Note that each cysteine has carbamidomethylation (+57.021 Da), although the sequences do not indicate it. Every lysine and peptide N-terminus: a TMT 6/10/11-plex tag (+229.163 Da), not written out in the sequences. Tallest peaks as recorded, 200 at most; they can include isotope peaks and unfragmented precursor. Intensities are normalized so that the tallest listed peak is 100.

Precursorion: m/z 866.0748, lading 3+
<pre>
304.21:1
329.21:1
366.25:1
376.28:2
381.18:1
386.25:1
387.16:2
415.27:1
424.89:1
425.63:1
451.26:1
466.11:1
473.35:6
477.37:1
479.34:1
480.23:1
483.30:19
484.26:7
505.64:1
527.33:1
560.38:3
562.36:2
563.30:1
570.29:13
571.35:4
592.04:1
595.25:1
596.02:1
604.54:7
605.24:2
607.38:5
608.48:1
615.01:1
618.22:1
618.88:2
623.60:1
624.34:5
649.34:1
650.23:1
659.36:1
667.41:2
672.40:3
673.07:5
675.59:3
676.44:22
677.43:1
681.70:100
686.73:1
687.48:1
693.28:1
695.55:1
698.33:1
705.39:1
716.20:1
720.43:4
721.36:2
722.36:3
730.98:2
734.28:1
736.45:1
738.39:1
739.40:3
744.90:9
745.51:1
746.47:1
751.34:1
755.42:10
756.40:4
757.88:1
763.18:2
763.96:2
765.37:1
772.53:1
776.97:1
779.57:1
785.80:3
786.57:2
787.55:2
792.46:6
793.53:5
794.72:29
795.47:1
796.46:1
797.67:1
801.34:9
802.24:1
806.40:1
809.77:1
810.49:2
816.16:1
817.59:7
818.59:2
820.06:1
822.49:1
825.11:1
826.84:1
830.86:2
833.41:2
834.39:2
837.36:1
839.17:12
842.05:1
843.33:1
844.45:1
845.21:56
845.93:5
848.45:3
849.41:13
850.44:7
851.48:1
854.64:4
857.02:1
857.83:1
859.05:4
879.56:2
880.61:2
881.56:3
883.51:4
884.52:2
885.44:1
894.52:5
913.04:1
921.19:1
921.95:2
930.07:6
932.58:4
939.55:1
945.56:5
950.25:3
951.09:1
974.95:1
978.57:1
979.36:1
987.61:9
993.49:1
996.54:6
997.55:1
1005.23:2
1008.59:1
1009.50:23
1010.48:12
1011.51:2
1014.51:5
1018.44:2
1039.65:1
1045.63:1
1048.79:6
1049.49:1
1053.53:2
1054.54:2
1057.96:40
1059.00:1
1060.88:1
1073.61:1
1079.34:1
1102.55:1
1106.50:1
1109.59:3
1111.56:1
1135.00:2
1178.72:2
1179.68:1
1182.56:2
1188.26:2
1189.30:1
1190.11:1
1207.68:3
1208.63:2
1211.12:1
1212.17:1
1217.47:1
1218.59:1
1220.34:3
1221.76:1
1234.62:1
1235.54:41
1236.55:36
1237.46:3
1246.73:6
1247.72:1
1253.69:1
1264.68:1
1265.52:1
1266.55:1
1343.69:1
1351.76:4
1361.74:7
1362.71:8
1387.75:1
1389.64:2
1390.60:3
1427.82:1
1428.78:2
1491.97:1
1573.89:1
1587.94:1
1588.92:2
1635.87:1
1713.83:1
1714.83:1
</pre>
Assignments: 483.30 [y5]; 484.26 [y5 isotope]; 562.36 [b4]; 563.30 [b4 isotope]; 570.29 [y6]; 571.35 [y6 isotope]; 604.54 [y13++]; 672.40 [y15-H2O++]; 681.70 [y15++]; 720.43 [b6]; 721.36 [b6 isotope]; 755.42 [y8]; 756.40 [y8 isotope]; 794.72 [y17++]; 801.34 [b15++]; 848.45 [b16-H2O++]; 849.41 [b7]; 850.44 [b7 isotope]; 883.51 [y9]; 884.52 [y9 isotope]; 996.54 [y10]; 997.55 [y10 isotope]; 1009.50 [b8]; 1010.48 [b8 isotope]; 1053.53 [y11]; 1057.96 [b20++]; 1207.68 [y13]; 1208.63 [y13 isotope]; 1235.54 [b10]; 1236.55 [b10 isotope]; 1361.74 [y15]; 1389.64 [b12]
Match: AGGM[Oxidation]SAECPEPGPGGLQGQSPGPGR
Probability correct: 0.99
Monoisotopic mass: 2595.2009 Da | Share of listed intensity explained: 51% | Bond coverage: 12 of 24 | From protein: Protein spinster homolog 3 (SPNS3, Q6ZMD2) | Location: 2-26 | Residues whose order the peaks leave open: A1-M4, S5-A6, P9-E10, P11-G12, P13-G14, G18-Q19, P21-R25

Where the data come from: The sample was sourced from Homo sapiens. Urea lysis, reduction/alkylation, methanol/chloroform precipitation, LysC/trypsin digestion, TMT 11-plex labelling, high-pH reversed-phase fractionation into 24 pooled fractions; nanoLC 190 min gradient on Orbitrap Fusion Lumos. Conditions of this sample: run type: fraction series; strain: Jurkat; material: cells; health: T-cell acute lymphoblastic leukemia cell line; time: 4 hours; tmt channels: vehicle (DMSO) x3, ALV1 1 µM, ALV2 1 µM; fraction: 24. Digestion of the proteins employed trypsin. Note that the data were acquired on Orbitrap Fusion Lumos with CID fragmentation. MS2 resolution: low (0.5 m/z tolerance).